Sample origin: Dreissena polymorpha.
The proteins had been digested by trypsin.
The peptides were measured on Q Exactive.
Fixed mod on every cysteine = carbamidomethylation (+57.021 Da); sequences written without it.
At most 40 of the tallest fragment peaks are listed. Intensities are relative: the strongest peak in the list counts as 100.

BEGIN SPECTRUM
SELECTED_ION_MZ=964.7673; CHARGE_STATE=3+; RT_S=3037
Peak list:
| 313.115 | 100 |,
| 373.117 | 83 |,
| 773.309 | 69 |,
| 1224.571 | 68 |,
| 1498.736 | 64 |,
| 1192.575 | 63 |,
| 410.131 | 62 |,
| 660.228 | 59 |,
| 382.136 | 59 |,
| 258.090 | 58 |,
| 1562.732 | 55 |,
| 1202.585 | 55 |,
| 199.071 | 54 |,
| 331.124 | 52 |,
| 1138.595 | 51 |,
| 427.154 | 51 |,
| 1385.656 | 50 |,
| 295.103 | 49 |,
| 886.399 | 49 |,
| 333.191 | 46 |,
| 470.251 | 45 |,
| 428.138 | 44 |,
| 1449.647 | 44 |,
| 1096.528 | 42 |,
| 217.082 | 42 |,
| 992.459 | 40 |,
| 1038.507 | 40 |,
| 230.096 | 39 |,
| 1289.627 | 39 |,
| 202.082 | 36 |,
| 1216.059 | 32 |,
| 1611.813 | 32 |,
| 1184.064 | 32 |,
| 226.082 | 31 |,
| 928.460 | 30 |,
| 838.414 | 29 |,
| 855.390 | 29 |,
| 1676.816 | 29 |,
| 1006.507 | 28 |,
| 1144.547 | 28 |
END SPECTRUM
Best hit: GGSENPCDGTEIILCSPIHTHM[Oxidation]HWK
Conf.: almost certain, 99%
PTMs: oxidation on M22; Molecular formula: C122H186N36O40S3; Monoisotopic mass: 2891.2789 Da; Precursor error: +0.4 ppm; Intensity explained: 72%; Cleavages seen: 13 of 24; From protein: Uncharacterized protein (DPMN_089093, A0A9D4KVR5); Species: Dreissena polymorpha
What each peak is:
* 199.071 = SE-H2O internal
* 202.082 = b3
* 217.082 = SE internal
* 230.096 = PC-CO internal
* 258.090 = PC internal
* 313.115 = b4-H2O
* 331.124 = b4
* 333.191 = y2
* 373.117 = PCD internal
* 427.154 = b5-H2O
* 428.138 = b5-NH3
* 470.251 = y3
* 660.228 = PCDGTE internal
* 838.414 = y13++
* 855.390 = y6
* 992.459 = y7
* 1006.507 = y17-CH4SO++
* 1038.507 = y17++
* 1138.595 = y9-CH4SO
* 1202.585 = y9
* 1216.059 = y20-NH3++
* 1224.571 = y20++
* 1289.627 = y10
* 1385.656 = y11-CH4SO
* 1449.647 = y11
* 1498.736 = y12-CH4SO
* 1562.732 = y12
* 1611.813 = y13-CH4SO